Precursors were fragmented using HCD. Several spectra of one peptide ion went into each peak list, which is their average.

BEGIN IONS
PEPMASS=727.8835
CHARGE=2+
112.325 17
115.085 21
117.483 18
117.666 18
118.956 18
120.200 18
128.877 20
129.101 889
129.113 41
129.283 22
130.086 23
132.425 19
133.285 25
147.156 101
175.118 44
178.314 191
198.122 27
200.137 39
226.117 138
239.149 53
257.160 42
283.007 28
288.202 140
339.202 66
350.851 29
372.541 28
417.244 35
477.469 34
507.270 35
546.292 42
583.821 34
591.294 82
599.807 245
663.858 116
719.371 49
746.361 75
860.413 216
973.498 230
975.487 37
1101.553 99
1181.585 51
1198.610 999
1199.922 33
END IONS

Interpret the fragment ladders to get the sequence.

Precursor record: m/z 727.8835 | charge 2+ | neutral mass 1453.752 Da.

y series, reading in from the C-terminus, initial value water plus a proton (19.018):
y1 175.118: +156.100 = R
y2 288.202: +113.084 = L/I
y3 417.244: +129.042 = E
y4 546.292: +129.048 = E
y6 746.361: +200.069 = a gap (could be A + E, or C + P, in either order)
y7 860.413: +114.052 = N
y8 973.498: +113.085 = L/I
y9 1101.553: +128.055 = Q
y10 1198.610: +97.057 = P
The gap from the last y ion to the whole peptide (MH+) is 256.15, which corresponds to a gap (could be K + Q, in either order)

What the steps support is [gap 256.15]PQLN[gap 200.069]EELR; they leave the rest open. Read L as L or I.

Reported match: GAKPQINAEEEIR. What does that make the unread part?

256.15 = GAK (calculated 256.154)
200.069 = AE (calculated 200.080)
Total: 1453.753 Da calculated, 1453.752 Da from the precursor.

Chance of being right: 99%
Explained peaks: [(129.11, "imm(R)"), (175.12, "y1"), (198.12, "PQ-CO internal"), (200.14, "AK internal"), (226.12, "PQ internal"), (239.15, "b3-H2O"), (257.16, "b3"), (288.20, "y2"), (339.20, "PQI internal"), (417.24, "y3"), (546.29, "y4"), (591.29, "y10-NH3++"), (599.81, "y10++"), (663.86, "y11++"), (719.37, "precursor-NH3++"), (746.36, "y6"), (860.41, "y7"), (973.50, "y8"), (1101.55, "y9"), (1181.59, "y10-NH3"), (1198.61, "y10")]